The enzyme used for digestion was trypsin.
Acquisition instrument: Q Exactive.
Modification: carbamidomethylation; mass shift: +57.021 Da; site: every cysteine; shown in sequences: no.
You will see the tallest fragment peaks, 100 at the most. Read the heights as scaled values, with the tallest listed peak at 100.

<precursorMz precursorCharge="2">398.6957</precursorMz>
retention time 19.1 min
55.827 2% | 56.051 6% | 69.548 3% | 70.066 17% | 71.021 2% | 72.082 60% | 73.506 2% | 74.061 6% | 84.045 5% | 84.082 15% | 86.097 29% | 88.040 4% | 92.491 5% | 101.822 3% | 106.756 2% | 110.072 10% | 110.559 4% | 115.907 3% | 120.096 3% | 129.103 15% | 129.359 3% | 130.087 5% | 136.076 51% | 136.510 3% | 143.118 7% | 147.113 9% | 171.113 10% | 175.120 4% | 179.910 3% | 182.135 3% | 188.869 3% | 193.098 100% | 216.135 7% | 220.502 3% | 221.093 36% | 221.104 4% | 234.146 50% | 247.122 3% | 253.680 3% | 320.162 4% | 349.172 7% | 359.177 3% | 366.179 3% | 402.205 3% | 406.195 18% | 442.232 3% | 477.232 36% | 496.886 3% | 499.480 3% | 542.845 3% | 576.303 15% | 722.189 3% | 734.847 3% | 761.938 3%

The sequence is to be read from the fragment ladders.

Taking the precursor at m/z 398.6957 with its charge of 2+, we get a neutral mass of 795.377 Da.

Starting from water plus a proton (19.018), the y series reads from the C-terminus:
y1 147.113: +128.095 = K
y2 234.146: +87.033 = S
y3 349.172: +115.026 = D
y4 406.195: +57.023 = G
y5 477.232: +71.037 = A
y6 576.303: +99.071 = V
Remaining mass between the last y ion and MH+: 220.08 = a gap that fits G + Y (order open)

From the N-terminus, the b series, with one proton (1.007) as its origin:
b2 221.093: +220.086 = a gap that fits G + Y (order open)
b3 320.162: +99.069 = V

Combined: {220.086}VAGDSK. These steps give only the mass of each gap.

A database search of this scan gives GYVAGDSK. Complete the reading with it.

The gap of 220.086 is GY, calculated 220.085.
The whole peptide comes to 795.376 Da, against 795.377 measured.

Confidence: 99%
Assignments:
- y1, 147.113
- y2, 234.146
- y3, 349.172
- y4, 406.195
- y5, 477.232
- y6, 576.303
- b2, 221.093
- b3, 320.162
- y1-H2O, 129.103
- y1-NH3, 130.087
- y2-H2O, 216.135
- a2, 193.098
- VA-CO internal, 143.118
- VA internal, 171.113
- immonium V, 72.082
- immonium K-NH3, 84.082
- immonium D, 88.040
- immonium Y, 136.076